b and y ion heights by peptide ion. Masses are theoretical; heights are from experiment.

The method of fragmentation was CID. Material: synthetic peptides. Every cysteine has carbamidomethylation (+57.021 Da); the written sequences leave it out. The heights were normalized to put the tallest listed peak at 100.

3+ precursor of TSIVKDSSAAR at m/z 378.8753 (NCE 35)
189.087 10 b2
246.156 2 y2
302.171 1 b3
317.193 3 y3
367.693 4 y7++
401.239 1 b4
404.225 2 y4
417.227 29 y8++
473.769 100 y9++
517.285 18 y10++
606.284 2 y6

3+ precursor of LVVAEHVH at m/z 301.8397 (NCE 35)
156.077 1 y1
213.160 12 b2
346.180 100 y6++
395.714 17 y7++
521.247 3 y4
592.284 2 y5

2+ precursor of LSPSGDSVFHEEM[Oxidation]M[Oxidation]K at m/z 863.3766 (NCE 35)
441.184 2 y3
557.257 2 b6
570.226 4 y4
585.252 2 y9++
671.276 4 y11++
699.269 20 y5
714.792 2 y12++
743.357 4 b8
763.319 100 y13++
790.324 5 b14++
806.835 7 y14++
836.328 12 y6
890.425 1 b9
983.396 14 y7
1027.484 6 b10
1082.464 4 y8
1156.527 5 b11
1169.497 12 y9
1284.524 1 y10
1285.570 5 b12
1341.545 2 y11
1428.577 1 y12
1525.630 1 y13

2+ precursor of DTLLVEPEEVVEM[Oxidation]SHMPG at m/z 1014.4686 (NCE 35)
330.166 4 b3
441.191 3 y4
443.250 15 b4
501.723 2 y9++
528.224 3 y5
542.318 18 b5
566.244 2 y10++
671.361 21 b6
675.259 6 y6
679.292 5 y12++
743.813 5 y13++
768.414 5 b7
793.347 7 y14++
804.302 13 y7
849.889 12 y15++
862.906 5 b15++
897.456 6 b8
903.370 20 y8
906.431 7 y16++
928.426 12 b16++
956.955 25 y17++
976.953 50 b17++
1002.438 6 y9
1026.499 3 b9
1125.567 6 b10
1131.481 3 y10
1224.636 11 b11
1260.524 4 y11
1353.678 6 b12
1357.576 100 y12
1486.619 64 y13
1585.687 14 y14
1698.771 2 y15
1724.805 3 b15
1855.845 3 b16

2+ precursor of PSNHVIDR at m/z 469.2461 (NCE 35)
175.119 67 y1
185.092 10 b2
251.653 6 y4++
290.146 21 y2
299.135 13 b3
320.182 22 y5++
377.204 72 y6++
382.190 8 b7++
403.230 99 y3
420.720 100 y7++
436.194 33 b4
502.298 99 y4
535.262 44 b5
639.357 74 y5
648.346 17 b6
753.400 42 y6
763.373 64 b7
840.432 27 y7

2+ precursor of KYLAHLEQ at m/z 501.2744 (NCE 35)
147.076 17 y1
276.119 12 y2
292.166 9 b2
307.176 3 b5++
355.695 4 y6++
363.719 7 b6++
389.203 23 y3
405.250 19 b3
428.240 81 b7++
437.227 8 y7++
476.287 32 b4
526.262 42 y4
597.299 43 y5
613.346 56 b5
710.383 47 y6
726.430 58 b6
855.472 100 b7
873.446 78 y7

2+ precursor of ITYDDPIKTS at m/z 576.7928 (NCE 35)
207.098 28 y2
215.139 28 b2
330.682 5 y6++
335.193 29 y3
378.202 3 b3
388.195 1 y7++
448.277 12 y4
469.727 24 y8++
493.229 15 b4
520.251 21 y9++
524.271 53 b9++
545.329 83 y5
608.256 36 b5
660.356 33 y6
705.309 3 b6
775.383 20 y7
818.393 43 b7
938.447 100 y8
946.488 92 b8
1039.494 13 y9
1047.536 17 b9

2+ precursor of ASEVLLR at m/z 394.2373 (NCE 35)
159.076 29 b2
175.119 27 y1
288.119 68 b3
315.203 19 y5++
358.719 32 y6++
387.187 14 b4
401.287 70 y3
500.271 100 b5
613.356 12 b6
629.398 94 y5
716.430 7 y6

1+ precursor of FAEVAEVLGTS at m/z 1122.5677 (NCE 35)
447.224 2 b4
518.261 2 b5
605.314 3 y6
647.304 10 b6
676.351 2 y7
746.372 33 b7
775.420 1 y8
859.456 57 b8
904.462 9 y9
916.477 44 b9
1017.525 100 b10

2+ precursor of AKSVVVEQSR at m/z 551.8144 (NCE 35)
200.139 20 b2
262.151 3 y2
287.171 5 b3
359.198 1 y6++
386.240 10 b4
390.210 12 y3
464.759 2 b9++
485.308 14 b5
516.296 12 y9++
519.252 37 y4
584.377 12 b6
618.321 41 y5
713.419 5 b7
717.389 54 y6
816.457 25 y7
841.478 2 b8
903.489 100 y8
928.510 2 b9

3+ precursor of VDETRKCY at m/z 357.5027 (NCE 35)
182.081 2 y1
215.103 6 b2
342.112 6 y2
364.181 4 y5++
428.703 36 y6++
445.193 11 b4
486.216 100 y7++

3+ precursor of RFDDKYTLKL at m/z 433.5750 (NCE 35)
132.102 5 y1
237.668 3 y4++
260.197 10 y2
267.619 2 b4++
304.177 4 b2
319.200 14 y5++
331.666 6 b5++
373.281 9 y3
383.247 19 y6++
413.198 23 b6++
419.204 100 b3
440.761 42 y7++
463.722 3 b7++
474.329 28 y4
498.274 2 y8++
520.264 16 b8++
534.231 25 b4
571.808 2 y9++
584.311 88 b9++
637.392 36 y5
662.326 16 b5
1039.521 4 b8